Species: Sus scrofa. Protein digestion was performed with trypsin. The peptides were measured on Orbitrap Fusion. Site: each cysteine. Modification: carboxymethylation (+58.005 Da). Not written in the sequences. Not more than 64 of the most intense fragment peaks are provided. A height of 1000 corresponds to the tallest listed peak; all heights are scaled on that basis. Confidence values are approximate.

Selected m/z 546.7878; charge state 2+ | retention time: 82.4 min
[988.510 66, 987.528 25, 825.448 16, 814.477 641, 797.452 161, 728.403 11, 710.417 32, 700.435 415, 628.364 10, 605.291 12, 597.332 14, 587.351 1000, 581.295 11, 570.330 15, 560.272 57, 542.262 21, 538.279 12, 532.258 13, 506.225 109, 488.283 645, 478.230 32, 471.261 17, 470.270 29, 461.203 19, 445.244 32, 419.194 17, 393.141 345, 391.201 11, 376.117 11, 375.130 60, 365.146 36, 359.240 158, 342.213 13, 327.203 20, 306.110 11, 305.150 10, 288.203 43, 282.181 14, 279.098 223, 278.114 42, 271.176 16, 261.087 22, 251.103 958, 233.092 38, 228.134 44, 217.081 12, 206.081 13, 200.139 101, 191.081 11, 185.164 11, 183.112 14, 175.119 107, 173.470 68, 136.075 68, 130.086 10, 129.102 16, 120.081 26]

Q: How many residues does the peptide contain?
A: 9 residues in total.

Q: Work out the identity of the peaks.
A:
y1 +R	175.119
y2 +L	288.203
y3 +A	359.240
y4 +E	488.283
y5 +V	587.351
y6 +L	700.435
y7 +N	814.477
b2 +DY	279.098
b3 +N	393.141
b4 +L	506.225
b5 +V	605.291
y2-NH3	271.176
y3-NH3	342.213
y4-H2O	470.270
y4-NH3	471.261
y5-NH3	570.330
y7-NH3	797.452
b2-H2O	261.087
b3-H2O	375.130
b3-NH3	376.117
a2	251.103
a3	365.146
a4	478.230
precursor-NH3(2+)	538.279
int. NL-CO	200.139
int. NL	228.134
int. YN	278.114
int. NLV	327.203
int. YNL	391.201
immonium Y	136.075

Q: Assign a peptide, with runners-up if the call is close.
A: DYNLVEALR [99%]